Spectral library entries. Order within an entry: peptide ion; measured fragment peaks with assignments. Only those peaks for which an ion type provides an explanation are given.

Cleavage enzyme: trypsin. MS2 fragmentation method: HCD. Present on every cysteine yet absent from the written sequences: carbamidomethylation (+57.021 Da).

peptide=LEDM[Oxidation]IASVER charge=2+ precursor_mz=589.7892
<peaks>
- 1065.479; 229 y9+
- 1001.490; 194 y9-CH4SO+
- 936.452; 693 y8+
- 872.449; 817 y8-CH4SO+
- 757.417; 164 y7-CH4SO+
- 674.386; 577 y6+
- 561.300; 1000 y5+
- 490.264; 459 y4+
- 358.161; 175 b3+
- 263.070; 122 internal-DM[Oxidation]
- 243.134; 124 b2+
- 215.139; 679 a2+
- 185.129; 96 internal-IA
- 175.119; 223 y1+
- 158.092; 88 y1-NH3+
</peaks>
Confidence in the match: 0.99

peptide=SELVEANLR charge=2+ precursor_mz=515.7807
<peaks>
- 814.476; 567 y7+
- 701.392; 886 y6+
- 602.325; 1000 y5+
- 584.318; 75 y5-H2O+
- 473.283; 366 y4+
- 402.247; 80 y3+
- 385.219; 31 y3-NH3+
- 330.165; 318 b3+
- 315.130; 32 internal-EAN
- 300.155; 27 internal-VEA
- 288.203; 23 y2+
- 229.118; 29 internal-VE
- 228.134; 23 internal-NL
- 217.082; 935 b2+
- 213.160; 42 internal-LV
- 189.087; 444 a2+
- 186.086; 16 internal-AN
- 185.165; 187 internal-LV-CO
- 175.119; 82 y1+
</peaks>
Confidence in the match: 0.99

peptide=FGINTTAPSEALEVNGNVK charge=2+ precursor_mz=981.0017
<peaks>
- 1529.793; 48 y15+
- 1428.740; 177 y14+
- 1327.685; 263 y13+
- 1310.652; 51 y13-NH3+
- 1256.649; 1000 y12+
- 1239.637; 117 y12-NH3+
- 1159.590; 53 y11+
- 1072.578; 32 y10+
- 943.517; 104 y9+
- 872.479; 36 y8+
- 759.404; 120 y7+
- 630.354; 98 y6+
- 627.296; 32 internal-PSEALE
- 531.288; 84 y5+
- 515.263; 34 b5-H2O+
- 432.227; 78 b4+
- 228.135; 27 internal-IN
- 216.097; 98 internal-NT
- 188.103; 21 internal-NT-CO
</peaks>
Confidence in the match: 0.99